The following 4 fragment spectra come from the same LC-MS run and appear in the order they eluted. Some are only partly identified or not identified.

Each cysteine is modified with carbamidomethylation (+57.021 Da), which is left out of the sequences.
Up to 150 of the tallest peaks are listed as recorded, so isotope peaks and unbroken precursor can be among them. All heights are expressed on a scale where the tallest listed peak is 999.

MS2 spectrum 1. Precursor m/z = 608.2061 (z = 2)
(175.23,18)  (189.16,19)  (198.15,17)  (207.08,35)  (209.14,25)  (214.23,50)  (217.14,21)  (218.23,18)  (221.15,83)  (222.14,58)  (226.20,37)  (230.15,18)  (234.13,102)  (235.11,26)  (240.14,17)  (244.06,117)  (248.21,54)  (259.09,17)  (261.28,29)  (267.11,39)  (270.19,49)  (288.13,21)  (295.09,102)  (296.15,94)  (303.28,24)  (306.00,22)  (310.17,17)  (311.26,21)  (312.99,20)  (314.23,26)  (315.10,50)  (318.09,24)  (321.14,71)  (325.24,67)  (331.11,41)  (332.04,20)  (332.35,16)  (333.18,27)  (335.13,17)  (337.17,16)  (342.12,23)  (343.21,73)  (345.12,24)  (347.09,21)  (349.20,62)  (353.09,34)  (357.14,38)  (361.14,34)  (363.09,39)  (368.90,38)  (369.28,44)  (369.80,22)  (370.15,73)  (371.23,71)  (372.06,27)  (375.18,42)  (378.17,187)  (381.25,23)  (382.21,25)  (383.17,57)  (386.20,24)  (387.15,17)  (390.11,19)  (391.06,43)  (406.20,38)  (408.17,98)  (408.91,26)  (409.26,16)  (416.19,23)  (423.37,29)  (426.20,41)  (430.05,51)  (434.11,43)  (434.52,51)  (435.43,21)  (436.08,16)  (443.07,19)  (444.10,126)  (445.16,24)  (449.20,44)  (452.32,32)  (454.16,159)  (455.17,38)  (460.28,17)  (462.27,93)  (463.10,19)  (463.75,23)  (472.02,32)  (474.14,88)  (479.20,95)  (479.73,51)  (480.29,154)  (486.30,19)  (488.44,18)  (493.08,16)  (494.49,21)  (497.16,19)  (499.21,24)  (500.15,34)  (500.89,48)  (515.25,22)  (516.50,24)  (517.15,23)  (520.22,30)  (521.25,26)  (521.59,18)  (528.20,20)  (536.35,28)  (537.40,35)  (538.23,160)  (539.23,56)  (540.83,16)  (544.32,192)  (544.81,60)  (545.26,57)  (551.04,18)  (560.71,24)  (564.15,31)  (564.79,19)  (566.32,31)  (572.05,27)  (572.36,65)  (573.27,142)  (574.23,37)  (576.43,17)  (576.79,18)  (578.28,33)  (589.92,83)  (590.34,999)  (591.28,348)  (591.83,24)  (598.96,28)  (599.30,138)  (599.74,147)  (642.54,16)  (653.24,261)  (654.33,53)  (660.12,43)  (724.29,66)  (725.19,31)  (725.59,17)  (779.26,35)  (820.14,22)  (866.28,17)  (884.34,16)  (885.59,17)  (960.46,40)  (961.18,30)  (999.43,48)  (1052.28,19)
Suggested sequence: ESDCADCCAK, 70%
Peak identities:
653.24: y5
378.17: y3
538.23: y4
599.30: precursor-H2O++
474.14: b4-H2O
724.29: y6
539.23: y4 M+1
654.33: y5 M+1
725.19: y6 M+1
217.14: b2

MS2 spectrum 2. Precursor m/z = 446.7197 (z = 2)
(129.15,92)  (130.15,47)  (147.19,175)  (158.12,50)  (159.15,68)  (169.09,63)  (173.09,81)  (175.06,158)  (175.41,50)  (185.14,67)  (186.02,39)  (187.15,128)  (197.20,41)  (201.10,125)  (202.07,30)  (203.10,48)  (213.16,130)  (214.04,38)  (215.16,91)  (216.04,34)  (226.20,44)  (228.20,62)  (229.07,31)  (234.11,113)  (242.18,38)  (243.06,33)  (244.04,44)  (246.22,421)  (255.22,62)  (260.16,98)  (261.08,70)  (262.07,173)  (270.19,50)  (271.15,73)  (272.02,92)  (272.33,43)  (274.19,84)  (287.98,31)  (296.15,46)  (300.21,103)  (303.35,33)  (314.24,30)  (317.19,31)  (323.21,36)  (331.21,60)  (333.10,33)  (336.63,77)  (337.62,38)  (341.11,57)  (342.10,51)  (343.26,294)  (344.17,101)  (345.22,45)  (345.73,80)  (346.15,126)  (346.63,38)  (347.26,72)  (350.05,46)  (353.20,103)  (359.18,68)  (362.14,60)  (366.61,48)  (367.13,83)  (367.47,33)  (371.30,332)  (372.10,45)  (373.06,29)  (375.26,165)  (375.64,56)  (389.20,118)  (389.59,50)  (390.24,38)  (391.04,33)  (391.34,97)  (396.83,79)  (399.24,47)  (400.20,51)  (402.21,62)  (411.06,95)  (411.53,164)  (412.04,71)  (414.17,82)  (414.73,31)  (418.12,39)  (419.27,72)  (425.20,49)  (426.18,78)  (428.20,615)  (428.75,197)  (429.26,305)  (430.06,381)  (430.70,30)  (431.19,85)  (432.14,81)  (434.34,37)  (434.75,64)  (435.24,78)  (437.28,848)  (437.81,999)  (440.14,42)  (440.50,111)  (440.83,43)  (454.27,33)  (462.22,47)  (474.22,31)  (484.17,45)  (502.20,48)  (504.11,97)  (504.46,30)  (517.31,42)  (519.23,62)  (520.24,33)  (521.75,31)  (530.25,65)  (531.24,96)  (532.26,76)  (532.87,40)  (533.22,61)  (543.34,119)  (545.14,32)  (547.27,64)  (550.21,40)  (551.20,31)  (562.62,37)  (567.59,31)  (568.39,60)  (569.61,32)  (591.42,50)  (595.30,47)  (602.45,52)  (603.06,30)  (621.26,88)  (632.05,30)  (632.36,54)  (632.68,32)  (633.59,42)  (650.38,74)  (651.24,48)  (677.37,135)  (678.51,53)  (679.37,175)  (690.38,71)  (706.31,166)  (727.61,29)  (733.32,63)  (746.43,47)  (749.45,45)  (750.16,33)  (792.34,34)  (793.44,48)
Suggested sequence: VSDSIESR, 95%
Peak identities:
437.81: precursor-H2O++
262.07: y2
706.31: y6
175.06: y1
187.15: b2
389.20: b4
504.11: y4
274.19: a3
169.09: b2-H2O
502.20: b5
484.17: b5-H2O

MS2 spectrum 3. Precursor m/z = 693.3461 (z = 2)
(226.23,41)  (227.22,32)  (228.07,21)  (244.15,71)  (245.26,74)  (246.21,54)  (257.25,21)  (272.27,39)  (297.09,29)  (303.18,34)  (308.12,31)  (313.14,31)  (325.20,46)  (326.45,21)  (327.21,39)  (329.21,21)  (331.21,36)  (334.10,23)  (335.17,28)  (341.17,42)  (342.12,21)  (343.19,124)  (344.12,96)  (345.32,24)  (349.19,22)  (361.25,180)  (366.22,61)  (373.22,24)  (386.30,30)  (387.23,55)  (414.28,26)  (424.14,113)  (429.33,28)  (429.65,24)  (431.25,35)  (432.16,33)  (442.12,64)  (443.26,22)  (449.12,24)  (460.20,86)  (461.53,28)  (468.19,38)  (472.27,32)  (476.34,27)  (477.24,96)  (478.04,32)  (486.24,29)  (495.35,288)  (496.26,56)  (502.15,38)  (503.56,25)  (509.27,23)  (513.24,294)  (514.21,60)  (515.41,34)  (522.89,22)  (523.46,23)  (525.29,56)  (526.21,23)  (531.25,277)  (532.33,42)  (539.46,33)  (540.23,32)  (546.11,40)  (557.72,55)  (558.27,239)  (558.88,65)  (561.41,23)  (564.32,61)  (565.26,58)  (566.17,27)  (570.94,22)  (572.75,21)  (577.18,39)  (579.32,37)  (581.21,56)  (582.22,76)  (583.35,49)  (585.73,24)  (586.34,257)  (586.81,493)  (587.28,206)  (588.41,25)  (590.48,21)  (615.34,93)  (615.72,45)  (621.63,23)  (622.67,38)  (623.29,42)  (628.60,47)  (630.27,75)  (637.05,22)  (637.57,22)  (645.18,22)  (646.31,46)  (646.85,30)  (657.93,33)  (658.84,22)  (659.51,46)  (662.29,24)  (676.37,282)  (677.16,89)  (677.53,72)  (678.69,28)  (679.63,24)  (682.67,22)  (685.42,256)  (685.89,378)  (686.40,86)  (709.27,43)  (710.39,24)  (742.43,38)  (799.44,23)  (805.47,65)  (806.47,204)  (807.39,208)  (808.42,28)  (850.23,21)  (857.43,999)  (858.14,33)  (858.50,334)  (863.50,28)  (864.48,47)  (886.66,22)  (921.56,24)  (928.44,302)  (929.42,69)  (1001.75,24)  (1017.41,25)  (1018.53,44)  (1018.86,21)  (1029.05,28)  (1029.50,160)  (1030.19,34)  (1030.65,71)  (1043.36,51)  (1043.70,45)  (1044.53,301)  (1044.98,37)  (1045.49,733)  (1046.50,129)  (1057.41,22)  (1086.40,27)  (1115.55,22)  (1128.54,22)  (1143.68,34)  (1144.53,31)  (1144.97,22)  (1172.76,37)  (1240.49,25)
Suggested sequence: no confident match

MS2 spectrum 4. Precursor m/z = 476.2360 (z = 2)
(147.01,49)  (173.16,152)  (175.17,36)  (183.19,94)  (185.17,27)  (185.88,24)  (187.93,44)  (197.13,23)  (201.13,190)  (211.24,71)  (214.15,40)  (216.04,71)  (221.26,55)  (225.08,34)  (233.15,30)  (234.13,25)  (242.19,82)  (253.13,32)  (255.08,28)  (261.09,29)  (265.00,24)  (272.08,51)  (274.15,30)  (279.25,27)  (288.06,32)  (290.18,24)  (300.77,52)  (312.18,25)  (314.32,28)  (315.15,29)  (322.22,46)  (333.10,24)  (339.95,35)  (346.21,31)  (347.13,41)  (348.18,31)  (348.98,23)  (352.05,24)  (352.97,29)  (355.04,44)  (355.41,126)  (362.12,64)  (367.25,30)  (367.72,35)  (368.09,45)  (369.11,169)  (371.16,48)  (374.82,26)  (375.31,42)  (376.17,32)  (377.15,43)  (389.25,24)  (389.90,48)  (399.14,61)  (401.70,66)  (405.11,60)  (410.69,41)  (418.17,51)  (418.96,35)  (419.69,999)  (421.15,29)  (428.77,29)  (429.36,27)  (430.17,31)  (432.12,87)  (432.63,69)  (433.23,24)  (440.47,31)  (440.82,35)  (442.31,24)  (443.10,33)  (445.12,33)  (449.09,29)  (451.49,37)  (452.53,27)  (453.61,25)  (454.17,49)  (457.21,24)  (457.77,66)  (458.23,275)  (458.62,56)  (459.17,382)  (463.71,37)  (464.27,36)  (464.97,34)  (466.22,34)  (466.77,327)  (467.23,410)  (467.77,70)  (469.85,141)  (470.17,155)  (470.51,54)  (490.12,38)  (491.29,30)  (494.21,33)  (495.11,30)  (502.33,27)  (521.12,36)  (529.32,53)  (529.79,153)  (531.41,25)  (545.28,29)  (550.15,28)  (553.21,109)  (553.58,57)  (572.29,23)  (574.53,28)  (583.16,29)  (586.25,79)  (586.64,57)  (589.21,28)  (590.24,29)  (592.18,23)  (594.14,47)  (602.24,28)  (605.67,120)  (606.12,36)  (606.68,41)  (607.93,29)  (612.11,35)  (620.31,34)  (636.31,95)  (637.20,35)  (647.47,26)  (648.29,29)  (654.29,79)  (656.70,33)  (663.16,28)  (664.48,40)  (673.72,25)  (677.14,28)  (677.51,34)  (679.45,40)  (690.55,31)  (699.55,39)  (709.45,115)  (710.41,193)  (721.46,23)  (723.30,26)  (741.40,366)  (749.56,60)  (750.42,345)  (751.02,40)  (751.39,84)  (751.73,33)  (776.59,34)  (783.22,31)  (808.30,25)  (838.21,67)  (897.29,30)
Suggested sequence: LPSTACFR, 95%
Peak identities:
419.69: y7++
467.23: precursor-H2O++
741.40: y6
470.17: b5
553.21: y4
636.31: y5-H2O
183.19: a2
654.29: y5
322.22: y2
175.17: y1

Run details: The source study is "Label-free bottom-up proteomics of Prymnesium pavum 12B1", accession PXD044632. The sample under study is from Prymnesium parvum. The digest was prepared with trypsin. Precursors were fragmented using CID; instrument: Orbitrap Fusion. Fragments were measured at unit resolution, so match them within 0.5 m/z.